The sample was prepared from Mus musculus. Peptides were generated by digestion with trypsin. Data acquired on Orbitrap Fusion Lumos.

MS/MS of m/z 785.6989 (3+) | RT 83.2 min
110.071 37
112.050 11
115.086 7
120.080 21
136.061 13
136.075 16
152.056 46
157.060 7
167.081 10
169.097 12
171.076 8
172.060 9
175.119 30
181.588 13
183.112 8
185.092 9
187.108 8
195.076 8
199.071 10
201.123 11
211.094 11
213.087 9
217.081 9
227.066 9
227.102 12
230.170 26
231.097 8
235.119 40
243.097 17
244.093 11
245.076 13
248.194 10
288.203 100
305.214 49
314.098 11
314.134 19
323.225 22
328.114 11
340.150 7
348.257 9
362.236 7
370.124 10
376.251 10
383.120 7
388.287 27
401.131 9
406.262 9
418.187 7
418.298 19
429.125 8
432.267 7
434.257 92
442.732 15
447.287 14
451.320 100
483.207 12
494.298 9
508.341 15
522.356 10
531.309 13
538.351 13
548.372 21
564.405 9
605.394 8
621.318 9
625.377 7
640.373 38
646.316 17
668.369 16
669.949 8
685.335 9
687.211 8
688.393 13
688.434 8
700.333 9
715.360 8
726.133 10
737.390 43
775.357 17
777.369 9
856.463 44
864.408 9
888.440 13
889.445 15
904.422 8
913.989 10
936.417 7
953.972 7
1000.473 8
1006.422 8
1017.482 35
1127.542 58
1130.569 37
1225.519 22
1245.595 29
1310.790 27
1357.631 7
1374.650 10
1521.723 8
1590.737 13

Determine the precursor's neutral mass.
Take the m/z, subtract 1.00728, multiply what remains by 3, and you get 2354.075 Da.

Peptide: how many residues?
16 residues in total.

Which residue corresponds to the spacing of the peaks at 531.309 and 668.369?
They sit 137.060 apart, and that matches histidine (H) (residue mass 137.059).

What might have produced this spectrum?
[+304.2071]-EPHS[+79.9663]FQDLEIENEDLR - confident

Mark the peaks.
y1	175.119
y2	288.203
y5	646.316
y6	775.357
y7	888.440
y8	1017.482
y9	1130.569
y10	1245.595
b1	434.257
b2	531.309
b3	668.369
b4++	418.187
b7	1225.519
b4-H3PO4	737.390
b5-H3PO4++	442.732
b7-H3PO4	1127.542
b9-H3PO4++	685.335
a1	406.262
a3	640.373
imm. H	110.071
imm. F	120.080
tag ion	305.214
y7 13C	889.445